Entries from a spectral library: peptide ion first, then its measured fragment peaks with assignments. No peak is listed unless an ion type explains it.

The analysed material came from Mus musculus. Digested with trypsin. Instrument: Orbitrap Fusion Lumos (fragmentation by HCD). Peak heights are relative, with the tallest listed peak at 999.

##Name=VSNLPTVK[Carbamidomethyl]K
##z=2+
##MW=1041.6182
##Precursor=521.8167
mass	I	Ion
129.102	983	y1-H2O
130.086	134	y1-NH3
147.112	316	y1
283.141	157	b3-H2O
301.152	218	b3
332.230	226	y2
629.398	999	y5
742.480	113	y6
856.513	121	y7
943.555	145	y8
Confidence: strong

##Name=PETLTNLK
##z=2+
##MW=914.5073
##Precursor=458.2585
mass	I	Ion
129.102	571	y1-H2O
130.087	296	y1-NH3
147.113	555	y1
199.108	755	a2
227.104	598	b2
260.198	298	y2
328.153	187	b3
329.182	158	internal LTN
374.240	221	y3
401.216	999	y7-NH3^2+
475.287	373	y4
588.373	191	y5
689.418	594	y6
800.450	216	y7-H2O
818.460	518	y7
Confidence: strong